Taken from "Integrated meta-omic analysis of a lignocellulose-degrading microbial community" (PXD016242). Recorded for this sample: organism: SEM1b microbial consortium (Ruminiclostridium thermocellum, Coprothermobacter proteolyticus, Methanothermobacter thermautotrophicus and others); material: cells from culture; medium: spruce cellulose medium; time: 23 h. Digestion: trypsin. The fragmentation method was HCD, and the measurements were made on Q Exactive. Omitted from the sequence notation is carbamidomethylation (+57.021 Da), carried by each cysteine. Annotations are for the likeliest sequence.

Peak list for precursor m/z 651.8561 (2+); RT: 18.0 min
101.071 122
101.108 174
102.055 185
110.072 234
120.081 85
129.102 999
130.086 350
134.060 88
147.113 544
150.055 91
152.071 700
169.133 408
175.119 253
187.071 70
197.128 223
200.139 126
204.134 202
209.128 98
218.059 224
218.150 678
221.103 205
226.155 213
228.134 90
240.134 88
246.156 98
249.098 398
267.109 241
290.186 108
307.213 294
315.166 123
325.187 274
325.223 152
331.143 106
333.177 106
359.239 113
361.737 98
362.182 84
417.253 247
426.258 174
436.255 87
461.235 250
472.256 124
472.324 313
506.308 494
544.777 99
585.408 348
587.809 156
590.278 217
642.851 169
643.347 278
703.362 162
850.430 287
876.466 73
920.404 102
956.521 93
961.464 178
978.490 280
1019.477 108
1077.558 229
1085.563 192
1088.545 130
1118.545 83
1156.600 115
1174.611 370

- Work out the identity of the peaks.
  - 147.113: y1
- 218.150: y2
- 461.235: y5
- 590.278: y6
- 703.362: y7
- 850.430: y8
- 978.490: y9
- 1077.558: y10
- 1174.611: y11
- 587.809: y11(2+)
- 226.155: b2
- 325.223: b3
- 956.521: b9
- 1085.563: b10
- 1156.600: b11
- 129.102: y1-H2O
- 130.086: y1-NH3
- 200.139: y2-H2O
- 961.464: y9-NH3
- 209.128: b2-NH3
- 307.213: b3-H2O
- 436.255: b4-NH3
- 101.108: a1
- 642.851: parent-H2O(2+)
- 643.347: parent-NH3(2+)
- 169.133: internal PV-CO
- 187.071: internal EG
- 197.128: internal PV
- 228.134: internal VQ
- 325.187: internal PVQ
- 472.256: internal PVQF
- 101.071: immonium Q
- 102.055: immonium E
- 120.081: immonium F

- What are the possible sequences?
  KPVQFIEGGEAK
Est. probability: 0.99